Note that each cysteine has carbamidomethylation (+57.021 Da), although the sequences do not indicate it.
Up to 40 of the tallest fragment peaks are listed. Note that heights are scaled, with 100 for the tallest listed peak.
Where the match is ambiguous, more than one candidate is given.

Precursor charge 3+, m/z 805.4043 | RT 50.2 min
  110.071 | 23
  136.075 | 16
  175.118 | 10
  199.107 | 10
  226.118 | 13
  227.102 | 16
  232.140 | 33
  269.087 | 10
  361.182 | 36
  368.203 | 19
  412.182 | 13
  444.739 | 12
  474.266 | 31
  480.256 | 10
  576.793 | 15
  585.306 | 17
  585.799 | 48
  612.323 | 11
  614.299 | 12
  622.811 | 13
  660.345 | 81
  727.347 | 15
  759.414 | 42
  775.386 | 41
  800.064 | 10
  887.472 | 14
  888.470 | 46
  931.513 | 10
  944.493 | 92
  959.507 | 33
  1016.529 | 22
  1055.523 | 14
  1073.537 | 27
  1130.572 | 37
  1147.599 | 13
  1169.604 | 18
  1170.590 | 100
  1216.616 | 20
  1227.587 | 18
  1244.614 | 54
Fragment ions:
175.118 y1 +R
232.140 y2 +G
361.182 y3 +E
474.266 y4 +I
660.345 y5 +W
759.414 y6 +V
887.472 y7 +Q
944.493 y8 +G
1073.537 y9 +Q(deam)
1170.590 y10 +P
585.799 y10++
368.203 b3 +NPR
612.323 b5 +PF
775.386 b6 +Y
888.470 b7 +L
444.739 b7++
959.507 b8 +A
480.256 b8++
1016.529 b9 +G
1130.572 b10 +N
1244.614 b11 +N
622.811 b11++
1055.523 y9-H2O
576.793 y10-H2O++
1227.587 b11-NH3
614.299 b11-NH3++
727.347 b13-NH3++
931.513 a8
1216.616 a11
199.107 PQ(deam)-CO internal
227.102 PQ(deam) internal
412.182 PQ(deam)GQ internal
136.075 imm Y
Proposed sequence: NPRPFYLAGNNPQ(deam)GQVWIEGR
Assignment confidence: 0.95
Lower-ranked matches: -
PTMs: deamidation on Q13; Elemental formula: C109H160N32O31; Monoisotopic mass: 2413.1927 Da; Precursor error: -0.7 ppm; Share of listed intensity explained: 90%; Bond coverage: 17 of 20; Precursor neutral mass: 2413.191 Da; Stretches of unproven order: N1-R3, P4-F5

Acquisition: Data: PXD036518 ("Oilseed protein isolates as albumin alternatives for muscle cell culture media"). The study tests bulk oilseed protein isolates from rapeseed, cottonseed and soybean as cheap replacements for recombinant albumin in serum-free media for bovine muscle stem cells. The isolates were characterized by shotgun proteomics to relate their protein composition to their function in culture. Experimental condition: organism: Brassica napus; material: rapeseed protein isolate; extract: alkaline extraction, acid precipitation, soluble at pH 7.2, ultrafiltration 3 kDa. Digested with trypsin. Recorded with HCD fragmentation (instrument: Orbitrap Exploris 480).